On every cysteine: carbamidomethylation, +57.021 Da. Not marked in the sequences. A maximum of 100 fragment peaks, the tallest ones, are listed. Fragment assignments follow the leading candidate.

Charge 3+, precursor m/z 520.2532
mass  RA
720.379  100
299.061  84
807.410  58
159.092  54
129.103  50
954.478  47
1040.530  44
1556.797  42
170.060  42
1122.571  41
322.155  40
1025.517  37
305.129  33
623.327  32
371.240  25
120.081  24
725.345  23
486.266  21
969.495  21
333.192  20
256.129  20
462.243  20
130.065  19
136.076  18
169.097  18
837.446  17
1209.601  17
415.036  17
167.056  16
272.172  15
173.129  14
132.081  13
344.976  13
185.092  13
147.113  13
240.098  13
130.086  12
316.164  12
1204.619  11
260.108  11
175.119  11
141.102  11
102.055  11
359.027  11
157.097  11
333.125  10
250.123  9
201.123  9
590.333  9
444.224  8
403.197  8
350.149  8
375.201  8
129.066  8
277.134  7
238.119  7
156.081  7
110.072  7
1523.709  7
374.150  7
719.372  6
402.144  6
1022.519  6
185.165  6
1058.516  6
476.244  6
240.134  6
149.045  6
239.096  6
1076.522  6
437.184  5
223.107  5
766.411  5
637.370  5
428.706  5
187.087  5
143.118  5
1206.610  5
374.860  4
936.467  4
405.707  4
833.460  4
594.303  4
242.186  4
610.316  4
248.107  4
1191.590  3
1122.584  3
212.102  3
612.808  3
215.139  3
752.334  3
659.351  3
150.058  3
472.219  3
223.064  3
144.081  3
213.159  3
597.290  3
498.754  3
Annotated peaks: y1 +R = 175.119 | y2 +P = 272.172 | y3 +V = 371.240 | y4 +D = 486.266 | y5 +H = 623.327 | y6 +P = 720.379 | y7 +S = 807.410 | y8 +F = 954.478 | y9 +A = 1025.517 | y10 +P = 1122.571 | y10^3+ = 374.860 | y11 +S = 1209.601 | b2 +WY = 350.149 | b3 +S = 437.184 | b6 +PAF = 752.334 | y8-18 = 936.467 | y11-18 = 1191.590 | a2 = 322.155 | int SPA-18 = 238.119 | int SPA = 256.129 | int PAF = 316.164 | int SPAF = 403.197 | Imm-H = 110.072 | Imm-F = 120.081 | Imm-Y = 136.076 | Imm-W = 159.092
Shortlist:
1) WYSPAFSPHDVPR	very high
Mass error: +0.8 ppm; Intensity explained: 42%; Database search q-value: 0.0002; Source protein: adenine phosphoribosyltransferase (Tb07.43M14.180, Q57V32); Residues: 29-41; Taxon: Trypanosoma brucei; Precursor neutral mass: 1557.738 Da

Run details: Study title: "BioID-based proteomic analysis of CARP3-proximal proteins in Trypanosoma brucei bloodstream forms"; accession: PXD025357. The biological source of the sample is Trypanosoma brucei. The study asks which proteins lie close to the flagellar tip protein CARP3, which is needed for social motility and tsetse fly salivary gland colonization in Trypanosoma brucei. Sample conditions: material: cells; time: bloodstream form. Protease for the digest: trypsin. Acquisition instrument: Q Exactive. Multiply charged fragments may be listed at their singly charged m/z, since the data were charge-deconvoluted.